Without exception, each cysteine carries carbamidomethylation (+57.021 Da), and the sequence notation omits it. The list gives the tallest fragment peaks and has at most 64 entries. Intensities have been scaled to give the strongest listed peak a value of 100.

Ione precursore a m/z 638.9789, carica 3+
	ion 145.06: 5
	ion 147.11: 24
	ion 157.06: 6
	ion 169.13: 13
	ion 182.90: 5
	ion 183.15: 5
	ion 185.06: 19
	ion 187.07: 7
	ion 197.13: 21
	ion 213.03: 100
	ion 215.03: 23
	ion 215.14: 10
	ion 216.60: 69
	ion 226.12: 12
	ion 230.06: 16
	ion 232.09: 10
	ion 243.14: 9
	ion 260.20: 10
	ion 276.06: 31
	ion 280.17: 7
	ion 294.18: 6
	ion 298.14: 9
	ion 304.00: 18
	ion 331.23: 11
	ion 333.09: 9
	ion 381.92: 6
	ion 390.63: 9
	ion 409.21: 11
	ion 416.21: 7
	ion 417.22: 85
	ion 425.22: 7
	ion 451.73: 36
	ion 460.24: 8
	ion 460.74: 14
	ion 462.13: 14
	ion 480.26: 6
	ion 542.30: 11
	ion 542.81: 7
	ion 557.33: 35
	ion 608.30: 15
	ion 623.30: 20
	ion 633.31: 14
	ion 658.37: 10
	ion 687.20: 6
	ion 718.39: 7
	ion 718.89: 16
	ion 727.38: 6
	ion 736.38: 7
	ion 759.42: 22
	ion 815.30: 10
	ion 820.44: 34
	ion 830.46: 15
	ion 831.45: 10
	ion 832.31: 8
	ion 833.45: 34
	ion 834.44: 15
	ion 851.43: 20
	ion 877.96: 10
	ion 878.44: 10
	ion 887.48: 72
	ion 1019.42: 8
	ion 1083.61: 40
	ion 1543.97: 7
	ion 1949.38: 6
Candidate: CDGEQNKPVGATTPEAIK
Confidence in the match: almost certain, 99%
Modifications: only the fixed ones | Chemical formula: C79H131N23O30S | Theoretical neutral mass: 1913.9153 Da | Precursor mass error: -0.2 ppm | Bonds covered: 13 of 17 | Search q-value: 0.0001 | Protein: Solute carrier family 12 member 5 isoform X1 (slc12a5a, A0AC58JWE2) | Protein's organism: Danio rerio | Measured neutral mass: 1913.915 Da
Peak labels: y9 at 887.48, y11 at 1083.61, y5 at 557.33, y16++ at 820.44, b2 at 276.06, y1 at 147.11, y7 at 759.42, y14-NH3++ at 718.89, y8 at 830.46, prec-NH3+++ at 633.31, b4 at 462.13, y3 at 331.23, y11++ at 542.30, y17++ at 877.96, b7-NH3 at 815.30, y6 at 658.37, y2 at 260.20, internal-PEA at 298.14, b3 at 333.09, b7 at 832.31, y14-H2O++ at 718.39, b6-NH3 at 687.20

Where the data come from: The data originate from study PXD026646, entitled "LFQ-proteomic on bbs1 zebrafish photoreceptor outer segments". In terms of species, the sample is from Danio rerio. The sample: material: photoreceptor outer segments (retina); genotype: bbs1 knockout; time: adult, 5 months; extract: sucrose gradient enriched outer segments. Digested with trypsin. MS/MS on Q Exactive HF, fragmentation by HCD.